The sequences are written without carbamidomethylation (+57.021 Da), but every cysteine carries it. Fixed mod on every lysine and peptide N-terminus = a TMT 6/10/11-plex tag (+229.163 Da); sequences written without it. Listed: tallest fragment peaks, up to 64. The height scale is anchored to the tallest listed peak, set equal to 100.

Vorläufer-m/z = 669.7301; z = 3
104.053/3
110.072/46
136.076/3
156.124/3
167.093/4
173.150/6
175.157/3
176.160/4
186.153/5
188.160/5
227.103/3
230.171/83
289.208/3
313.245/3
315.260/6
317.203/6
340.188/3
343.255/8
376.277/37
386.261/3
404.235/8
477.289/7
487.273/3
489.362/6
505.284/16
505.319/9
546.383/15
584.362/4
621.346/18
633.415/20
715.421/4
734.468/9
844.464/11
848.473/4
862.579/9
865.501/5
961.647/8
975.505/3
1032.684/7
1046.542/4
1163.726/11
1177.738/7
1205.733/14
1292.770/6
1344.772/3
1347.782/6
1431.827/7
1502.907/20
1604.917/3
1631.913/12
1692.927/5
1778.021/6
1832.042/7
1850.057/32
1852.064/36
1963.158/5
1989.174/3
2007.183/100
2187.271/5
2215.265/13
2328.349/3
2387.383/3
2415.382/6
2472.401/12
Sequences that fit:
1) SSTPIEMAVKEK, 99%
Modifications: only the fixed ones
Calculated monoisotopic mass: 2006.1690 Da
Intensity explained: 51%
Cleavages seen: 10 of 11
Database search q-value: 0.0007
Protein's organism: Homo sapiens
Residues whose order the peaks leave open: P4-I5
Peak annotations: M immonium = 104.053 | tag ion = 230.171 | a1 = 289.208 | b1 = 317.203 | internal PIE = 340.188 | y1 = 376.277 | b2 = 404.235 | a3 = 477.289 | b3-H2O = 487.273 | b3 = 505.284 | y2 = 505.319 | b5 = 715.421 | b6 = 844.464 | y3 = 862.579 | y4 = 961.647 | b7 = 975.505 | y5 = 1032.684 | b8 = 1046.542 | y6 = 1163.726 | y7 = 1292.770 | y9 = 1502.907 | b11 = 1631.913 | precursor = 2007.183

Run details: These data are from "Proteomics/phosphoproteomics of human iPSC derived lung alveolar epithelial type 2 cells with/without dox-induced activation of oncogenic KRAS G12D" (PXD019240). Biological source: Homo sapiens. Conditions of this sample: strain: iPSC line with NKX2-1 GFP and SFTPC tdTomato reporters; material: iPSC-derived alveolar epithelial type 2 cells; genotype: doxycycline-inducible KRAS G12D in AAVS1; extract: whole proteome; tmt mix: doxycycline vs vehicle. Proteolytic enzyme: trypsin. Measurements were performed with Q Exactive HF-X as the instrument. Fragment peaks have been charge-reduced to 1+ wherever their charge could be determined.